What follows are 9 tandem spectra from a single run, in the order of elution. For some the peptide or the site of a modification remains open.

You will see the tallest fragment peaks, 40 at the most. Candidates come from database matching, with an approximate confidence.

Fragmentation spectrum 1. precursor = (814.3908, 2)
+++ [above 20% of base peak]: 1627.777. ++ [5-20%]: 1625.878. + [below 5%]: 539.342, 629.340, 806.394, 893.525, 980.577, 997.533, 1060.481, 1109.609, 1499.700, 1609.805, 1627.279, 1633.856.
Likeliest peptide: (-17.03)-QEYDESGPSIVHRK 0.90
Annotated peaks: 539.342 (y4), 893.525 (y8), 980.577 (y9), 1109.609 (y10), 1499.700 (y13-NH3), 1627.777 (parent)

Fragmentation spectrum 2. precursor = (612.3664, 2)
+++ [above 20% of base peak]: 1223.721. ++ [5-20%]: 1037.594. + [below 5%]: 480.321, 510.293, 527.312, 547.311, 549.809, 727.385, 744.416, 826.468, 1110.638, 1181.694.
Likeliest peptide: LGPLVEQGRVR 0.90
Annotated peaks: 480.321 (b5), 527.312 (y9++), 547.311 (y10-NH3++), 727.385 (y6-NH3), 744.416 (y6), 826.468 (y7-NH3), 1110.638 (y10), 1223.721 (parent)

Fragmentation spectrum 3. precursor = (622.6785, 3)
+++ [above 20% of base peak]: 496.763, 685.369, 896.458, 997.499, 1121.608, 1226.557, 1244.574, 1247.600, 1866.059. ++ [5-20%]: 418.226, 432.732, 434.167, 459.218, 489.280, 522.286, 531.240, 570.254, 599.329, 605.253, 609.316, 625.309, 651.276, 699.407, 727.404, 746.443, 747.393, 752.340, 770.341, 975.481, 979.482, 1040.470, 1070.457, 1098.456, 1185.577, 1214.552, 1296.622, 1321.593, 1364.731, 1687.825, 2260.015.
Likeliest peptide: RLLDTAGHQQPFLELK 0.90
Annotated peaks: 432.732 (b8++), 496.763 (b9++), 609.316 (b11++), 699.407 (a7), 727.404 (b7), 746.443 (y6), 975.481 (b9-NH3), 1121.608 (y9-H2O), 1364.731 (b12)

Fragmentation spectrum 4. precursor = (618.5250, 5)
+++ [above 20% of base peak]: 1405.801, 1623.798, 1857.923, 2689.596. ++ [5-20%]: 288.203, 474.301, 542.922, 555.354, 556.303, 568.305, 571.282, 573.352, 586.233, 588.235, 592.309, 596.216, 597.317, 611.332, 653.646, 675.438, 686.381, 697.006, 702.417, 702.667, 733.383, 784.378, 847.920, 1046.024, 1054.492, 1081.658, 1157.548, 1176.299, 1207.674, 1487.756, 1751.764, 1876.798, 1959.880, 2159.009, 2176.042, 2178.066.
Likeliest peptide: FLLKAEPLAFTFSHDYKGSTSHHLVSR 0.60
Annotated peaks: 474.301 (y4), 653.646 (y17+++), 702.417 (b6), 702.667 (y18+++), 1623.798 (y14), 1857.923 (y16), 2159.009 (y19-H2O)

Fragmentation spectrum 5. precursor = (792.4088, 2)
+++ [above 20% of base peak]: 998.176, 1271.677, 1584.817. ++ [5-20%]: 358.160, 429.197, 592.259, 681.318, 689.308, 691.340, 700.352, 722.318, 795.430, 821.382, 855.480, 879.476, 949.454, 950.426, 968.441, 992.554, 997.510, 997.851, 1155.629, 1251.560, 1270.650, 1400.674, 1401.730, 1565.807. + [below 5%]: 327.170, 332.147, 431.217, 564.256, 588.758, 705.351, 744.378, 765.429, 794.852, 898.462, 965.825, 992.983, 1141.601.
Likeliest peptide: AIEDYINEFSVRK 0.99
Annotated peaks: 358.160 (int. IED), 429.197 (b4), 592.259 (b5), 691.340 (y11-H2O++), 700.352 (y11++), 705.351 (b6), 765.429 (y6), 879.476 (y7), 992.554 (y8), 1155.629 (y9), 1270.650 (y10)

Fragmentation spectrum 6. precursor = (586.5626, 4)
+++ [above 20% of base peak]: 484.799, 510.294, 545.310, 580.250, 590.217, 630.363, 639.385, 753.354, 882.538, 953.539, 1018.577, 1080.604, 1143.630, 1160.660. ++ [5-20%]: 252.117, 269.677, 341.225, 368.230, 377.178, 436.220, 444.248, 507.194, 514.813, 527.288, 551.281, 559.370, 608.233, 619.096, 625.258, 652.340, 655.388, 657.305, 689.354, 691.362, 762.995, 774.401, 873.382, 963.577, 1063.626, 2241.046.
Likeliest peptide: NHRSPVTLLAAVMSLPEEHNK 0.90
Annotated peaks: 377.178 (y6++), 444.248 (b8-H2O++), 545.310 (b10++), 630.363 (b12++), 691.362 (b6), 753.354 (y6), 774.401 (b7-H2O), 1018.577 (b9), 1143.630 (b11-NH3), 1160.660 (b11)

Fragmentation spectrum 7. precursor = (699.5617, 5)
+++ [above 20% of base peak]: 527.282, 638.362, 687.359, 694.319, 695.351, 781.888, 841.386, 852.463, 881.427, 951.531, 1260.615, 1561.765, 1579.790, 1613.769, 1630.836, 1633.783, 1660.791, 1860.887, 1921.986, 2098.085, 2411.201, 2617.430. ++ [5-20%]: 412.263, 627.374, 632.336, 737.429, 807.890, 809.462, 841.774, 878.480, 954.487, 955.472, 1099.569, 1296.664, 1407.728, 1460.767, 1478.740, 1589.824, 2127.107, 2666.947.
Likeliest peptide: YRTDTGFLQTLGHNLFGIYQKYPVKYGEGK 0.60
Annotated peaks: 694.319 (b6), 841.386 (b7), 954.487 (b8), 1099.569 (b19++), 1296.664 (b11), 1921.986 (b17)

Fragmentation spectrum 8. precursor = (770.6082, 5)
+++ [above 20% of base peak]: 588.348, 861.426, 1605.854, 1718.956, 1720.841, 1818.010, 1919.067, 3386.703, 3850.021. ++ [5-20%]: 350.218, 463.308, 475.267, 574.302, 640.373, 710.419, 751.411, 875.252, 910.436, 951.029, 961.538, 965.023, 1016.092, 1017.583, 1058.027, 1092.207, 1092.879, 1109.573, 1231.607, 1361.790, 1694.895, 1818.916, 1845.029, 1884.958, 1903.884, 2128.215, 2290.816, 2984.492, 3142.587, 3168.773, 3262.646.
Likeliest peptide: HVIILMTDGLHNM(+15.99)GGDPITVIDEIRDLLYIGKDR 0.65; else HVIILM(+15.99)TDGLHNMGGDPITVIDEIRDLLYIGKDR 0.25
Annotated peaks for the first candidate: 350.218 (b3), 463.308 (b4), 475.267 (y4), 588.348 (y5), 751.411 (y6), 951.029 (y16-H2O++), 1361.790 (y11), 1605.854 (y13), 1718.956 (y14), 1720.841 (b16), 1818.010 (y15), 1919.067 (y16), 3142.587 (y28), 3386.703 (y30)

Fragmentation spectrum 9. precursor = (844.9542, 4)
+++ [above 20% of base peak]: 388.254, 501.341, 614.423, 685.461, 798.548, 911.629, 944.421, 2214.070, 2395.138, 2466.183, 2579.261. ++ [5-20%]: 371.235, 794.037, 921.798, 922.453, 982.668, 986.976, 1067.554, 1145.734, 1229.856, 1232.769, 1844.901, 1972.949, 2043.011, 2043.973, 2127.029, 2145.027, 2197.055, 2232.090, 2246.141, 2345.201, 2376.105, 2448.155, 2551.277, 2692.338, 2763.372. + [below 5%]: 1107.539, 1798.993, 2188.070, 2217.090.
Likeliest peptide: DKNRWEDPGKQLYNVEATSYALLALLQLK 0.90
Annotated peaks: 371.235 (y3-NH3), 388.254 (y3), 501.341 (y4), 614.423 (y5), 685.461 (y6), 798.548 (y7), 911.629 (y8), 921.798 (b24+++), 922.453 (b15++), 944.421 (b7), 982.668 (y9), 986.976 (b16++), 1107.539 (b19-H2O++), 1145.734 (y10), 1232.769 (y11), 1972.949 (b16), 2043.973 (b17), 2127.029 (b18-H2O), 2145.027 (b18), 2214.070 (b19-H2O), 2232.090 (b19), 2395.138 (b20), 2448.155 (b21-H2O), 2466.183 (b21), 2579.261 (b22), 2692.338 (b23), 2763.372 (b24)

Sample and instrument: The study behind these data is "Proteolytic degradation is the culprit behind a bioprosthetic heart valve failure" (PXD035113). Sample species: Homo sapiens. The study asks which factors drive structural valve deterioration of bioprosthetic heart valves fixed with ethylene glycol diglycidyl ether (EGDE) instead of glutaraldehyde. Proteomes of EGDE-treated bioprosthetic valves explanted because of structural valve deterioration were compared with native aortic valves excised for calcific aortic valve disease. Leaflet tissue homogenised in T-PER with protease inhibitors, acetone precipitation, urea, DTT/iodoacetamide, trypsin digestion, C18 ZipTip desalting; nanoUHPLC C18 (Bruker Fifteen column), timsTOF Pro DDA-PASEF, positive mode. Protease used: trypsin.